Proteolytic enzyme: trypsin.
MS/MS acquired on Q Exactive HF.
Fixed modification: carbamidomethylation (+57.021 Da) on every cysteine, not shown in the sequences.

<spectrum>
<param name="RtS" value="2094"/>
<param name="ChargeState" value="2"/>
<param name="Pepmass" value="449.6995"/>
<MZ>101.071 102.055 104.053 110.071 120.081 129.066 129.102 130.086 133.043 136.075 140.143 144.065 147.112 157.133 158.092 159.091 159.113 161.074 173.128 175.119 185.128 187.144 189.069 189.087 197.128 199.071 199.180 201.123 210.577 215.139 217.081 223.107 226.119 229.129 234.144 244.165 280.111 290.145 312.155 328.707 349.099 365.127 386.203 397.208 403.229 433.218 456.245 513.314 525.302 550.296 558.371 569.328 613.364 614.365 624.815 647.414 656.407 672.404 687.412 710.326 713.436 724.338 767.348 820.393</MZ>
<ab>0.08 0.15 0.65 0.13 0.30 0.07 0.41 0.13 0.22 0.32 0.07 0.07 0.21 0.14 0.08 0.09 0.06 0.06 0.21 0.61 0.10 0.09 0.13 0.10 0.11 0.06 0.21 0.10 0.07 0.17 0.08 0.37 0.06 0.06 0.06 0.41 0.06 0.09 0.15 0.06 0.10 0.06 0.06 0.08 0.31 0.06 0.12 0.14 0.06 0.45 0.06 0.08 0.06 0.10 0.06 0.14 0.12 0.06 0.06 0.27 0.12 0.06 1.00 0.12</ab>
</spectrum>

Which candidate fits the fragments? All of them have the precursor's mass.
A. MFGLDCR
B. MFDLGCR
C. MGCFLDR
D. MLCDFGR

(C)
Matched fragment ions of the b and y series: 2 for A, 2 for B, 8 for C and 2 for D.

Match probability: 99%
Peak identities: 175.119: y(1); 290.145: y(2); 403.229: y(3); 550.296: y(4); 710.326: y(5); 767.348: y(6); 189.069: b(2); 349.099: b(3); 158.092: y(1)-NH3; 386.203: y(3)-NH3; 161.074: a(2); 365.127: int(GCF); 104.053: M immonium; 120.081: F immonium; 133.043: C(cam) immonium